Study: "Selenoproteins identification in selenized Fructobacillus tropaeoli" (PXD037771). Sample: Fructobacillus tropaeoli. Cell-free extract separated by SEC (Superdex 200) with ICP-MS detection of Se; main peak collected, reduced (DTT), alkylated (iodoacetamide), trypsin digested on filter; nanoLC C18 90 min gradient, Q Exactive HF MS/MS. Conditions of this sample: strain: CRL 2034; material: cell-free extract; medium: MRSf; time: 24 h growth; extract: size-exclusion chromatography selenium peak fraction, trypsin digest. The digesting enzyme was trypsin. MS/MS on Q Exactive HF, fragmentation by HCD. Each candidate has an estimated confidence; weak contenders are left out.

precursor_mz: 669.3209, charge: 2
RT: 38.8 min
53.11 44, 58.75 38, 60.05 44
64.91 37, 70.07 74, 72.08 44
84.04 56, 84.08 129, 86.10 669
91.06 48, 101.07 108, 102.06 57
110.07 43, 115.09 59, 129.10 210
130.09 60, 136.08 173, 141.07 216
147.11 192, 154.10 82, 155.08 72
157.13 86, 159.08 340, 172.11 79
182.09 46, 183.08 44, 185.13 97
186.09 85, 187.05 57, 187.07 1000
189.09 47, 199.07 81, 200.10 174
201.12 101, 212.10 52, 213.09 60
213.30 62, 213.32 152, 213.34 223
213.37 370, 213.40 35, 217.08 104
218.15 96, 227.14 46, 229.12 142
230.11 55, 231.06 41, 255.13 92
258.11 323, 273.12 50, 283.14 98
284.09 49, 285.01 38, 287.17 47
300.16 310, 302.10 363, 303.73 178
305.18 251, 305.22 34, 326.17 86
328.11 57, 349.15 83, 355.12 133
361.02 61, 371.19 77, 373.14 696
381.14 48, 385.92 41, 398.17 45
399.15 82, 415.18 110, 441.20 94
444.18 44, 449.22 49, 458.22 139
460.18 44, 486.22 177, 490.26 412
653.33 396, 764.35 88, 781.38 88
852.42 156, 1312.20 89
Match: ADADLAQYGQSAK
Confidence: near certain
Lower-ranked matches: -
Modifications: none | Chemical formula: C56H88N16O22 | Mass error: +1.0 ppm | Intensity explained: 68% | Bond coverage: 10 of 12 | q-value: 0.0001 | Observed mass: 1336.627 Da
Assignments:
| m/z | ion |
|---|---|
| 60.05 | Imm-S |
| 84.04 | Imm-Q-NH3 |
| 84.08 | Imm-K-NH3 |
| 86.10 | Imm-L/I |
| 101.07 | Imm-Q |
| 129.10 | y1-H2O |
| 130.09 | y1-NH3 |
| 136.08 | Imm-Y |
| 147.11 | y1 |
| 157.13 | LA-CO internal |
| 159.08 | a2 |
| 172.11 | AQ-CO internal |
| 185.13 | LA internal |
| 186.09 | GQ internal |
| 187.07 | b2 |
| 200.10 | AQ internal |
| 201.12 | y2-NH3 |
| 218.15 | y2 |
| 229.12 | DL internal |
| 230.11 | a3 |
| 258.11 | b3 |
| 273.12 | GQS internal |
| 287.17 | y3-H2O |
| 300.16 | ADL internal |
| 302.10 | DAD internal |
| 305.18 | y3 |
| 349.15 | QYG internal |
| 355.12 | b4-H2O |
| 371.19 | ADLA internal |
| 373.14 | b4 |
| 458.22 | a5 |
| 486.22 | b5 |
| 490.26 | y5 |
| 653.33 | y6 |
| 764.35 | y7-NH3 |
| 781.38 | y7 |
| 852.42 | y8 |